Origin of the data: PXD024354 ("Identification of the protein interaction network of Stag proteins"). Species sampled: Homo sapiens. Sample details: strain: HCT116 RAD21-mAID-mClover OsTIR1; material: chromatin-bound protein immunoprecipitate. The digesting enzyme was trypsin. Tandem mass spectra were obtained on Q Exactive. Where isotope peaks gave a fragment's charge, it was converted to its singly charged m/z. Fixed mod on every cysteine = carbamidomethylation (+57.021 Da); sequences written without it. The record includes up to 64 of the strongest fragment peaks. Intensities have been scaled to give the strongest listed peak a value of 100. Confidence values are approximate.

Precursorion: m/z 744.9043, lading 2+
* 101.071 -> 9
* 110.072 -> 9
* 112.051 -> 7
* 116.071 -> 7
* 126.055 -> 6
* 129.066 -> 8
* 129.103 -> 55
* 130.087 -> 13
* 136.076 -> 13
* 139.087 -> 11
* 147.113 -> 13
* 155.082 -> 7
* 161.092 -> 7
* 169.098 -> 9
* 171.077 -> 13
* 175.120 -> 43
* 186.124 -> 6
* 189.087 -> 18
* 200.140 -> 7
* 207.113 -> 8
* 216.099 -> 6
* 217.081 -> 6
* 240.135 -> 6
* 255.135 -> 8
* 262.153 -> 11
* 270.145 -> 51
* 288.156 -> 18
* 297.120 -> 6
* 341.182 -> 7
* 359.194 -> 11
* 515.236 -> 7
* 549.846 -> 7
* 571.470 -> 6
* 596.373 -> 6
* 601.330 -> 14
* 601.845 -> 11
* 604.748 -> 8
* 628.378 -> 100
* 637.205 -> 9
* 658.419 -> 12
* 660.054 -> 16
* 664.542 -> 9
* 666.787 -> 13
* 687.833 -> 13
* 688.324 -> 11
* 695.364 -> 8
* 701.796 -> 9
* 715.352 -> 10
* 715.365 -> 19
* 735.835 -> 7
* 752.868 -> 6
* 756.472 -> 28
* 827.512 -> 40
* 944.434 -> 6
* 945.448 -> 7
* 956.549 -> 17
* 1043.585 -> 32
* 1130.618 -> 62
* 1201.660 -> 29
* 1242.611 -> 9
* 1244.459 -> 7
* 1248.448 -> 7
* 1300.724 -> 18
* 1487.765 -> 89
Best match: STVASSEAKPAATIR
How sure: confident, 99%
Other possibilities: none
Modified residues: none
Theoretical neutral mass: 1487.7944 Da
Bond coverage: 9 of 14
Source protein: Nuclear factor related to kappa-B-binding protein (NFRKB, Q6P4R8)
Location: 1075-1089
Protein's organism: Homo sapiens
Neutral mass: 1487.794 Da
Residues the ladder does not order: S1-T2, P10-I14
Peak identities: 161.092 is a2, 169.098 is internal PA, 171.077 is b2-H2O, 175.120 is y1, 189.087 is b2, 200.140 is internal AK, 217.081 is internal SE, 240.135 is internal PAA, 270.145 is b3-H2O, 288.156 is b3, 341.182 is b4-H2O, 359.194 is b4, 601.330 is y12^2, 628.378 is y6, 756.472 is y7, 827.512 is y8, 956.549 is y9, 1043.585 is y10, 1130.618 is y11, 1201.660 is y12, 1300.724 is y13